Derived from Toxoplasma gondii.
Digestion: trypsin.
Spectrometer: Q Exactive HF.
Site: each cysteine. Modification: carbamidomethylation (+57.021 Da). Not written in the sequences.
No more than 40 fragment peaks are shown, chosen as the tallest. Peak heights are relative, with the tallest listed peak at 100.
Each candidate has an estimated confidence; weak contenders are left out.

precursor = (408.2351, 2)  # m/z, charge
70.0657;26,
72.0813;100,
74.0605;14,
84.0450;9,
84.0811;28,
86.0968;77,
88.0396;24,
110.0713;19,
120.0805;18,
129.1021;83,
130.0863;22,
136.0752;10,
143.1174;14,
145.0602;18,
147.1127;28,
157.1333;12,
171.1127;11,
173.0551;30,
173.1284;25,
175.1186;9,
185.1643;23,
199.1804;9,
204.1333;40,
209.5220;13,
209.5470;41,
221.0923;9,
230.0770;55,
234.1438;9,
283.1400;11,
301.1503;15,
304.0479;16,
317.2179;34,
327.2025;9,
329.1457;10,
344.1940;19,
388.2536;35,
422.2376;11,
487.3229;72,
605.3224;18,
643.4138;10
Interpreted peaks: 147.11 = y1 +K; 204.13 = y2 +G; 317.22 = y3 +L; 388.25 = y4 +A; 487.32 = y5 +V; 643.41 = y7 +GV; 173.06 = b2 +DG; 230.08 = b3 +G; 329.15 = b4 +V; 129.10 = y1-H2O; 130.09 = y1-NH3; 88.04 = a1; 145.06 = a2; 301.15 = a4; 143.12 = internal VA-CO; 171.11 = internal VA; 327.20 = internal GVVA; 72.08 = imm. V; 84.08 = imm. K-NH3; 86.10 = imm. L/I
Shortlist:
  DGGVVALGK (confidence 0.99)
Calculated monoisotopic mass: 814.4549 Da
Matched intensity: 69%
Bonds covered: 7 of 8
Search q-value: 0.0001
Source protein: Elongation factor Tu, putative (TGME49_320570, A0A125YXC9)
Protein's organism: Toxoplasma gondii
Observed mass: 814.456 Da
Residues the ladder does not order: D1-G2